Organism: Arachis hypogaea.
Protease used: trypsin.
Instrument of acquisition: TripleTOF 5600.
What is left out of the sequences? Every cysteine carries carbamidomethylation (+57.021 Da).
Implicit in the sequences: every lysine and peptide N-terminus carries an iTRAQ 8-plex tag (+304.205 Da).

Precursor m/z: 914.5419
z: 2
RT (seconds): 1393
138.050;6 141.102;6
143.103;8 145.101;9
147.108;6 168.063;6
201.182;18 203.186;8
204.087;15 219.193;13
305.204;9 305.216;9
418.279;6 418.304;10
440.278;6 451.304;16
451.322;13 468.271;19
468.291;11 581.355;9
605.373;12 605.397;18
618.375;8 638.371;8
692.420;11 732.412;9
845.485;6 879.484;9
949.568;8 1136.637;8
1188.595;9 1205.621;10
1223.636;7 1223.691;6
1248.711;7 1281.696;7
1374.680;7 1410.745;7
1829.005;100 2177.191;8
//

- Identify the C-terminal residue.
  K (lysine).

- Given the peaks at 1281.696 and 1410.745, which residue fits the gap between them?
  The separation is 129.049, consistent with glutamate (E) at residue mass 129.043.

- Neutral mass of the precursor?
  In daltons, 1827.069, from (m/z − 1.00728) × 2.

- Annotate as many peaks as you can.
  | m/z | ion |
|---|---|
| 418.304 | b1 |
| 451.322 | y1 |
| 605.397 | y3 |
| 618.375 | b3 |
| 692.420 | y4 |
| 732.412 | b4 |
| 879.484 | b5 |
| 949.568 | y7 |
| 1136.637 | b8 |
| 1223.636 | b9 |
| 1281.696 | y10 |
| 1410.745 | y11 |

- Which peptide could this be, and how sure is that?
  IEANFSGLSPGK (99%)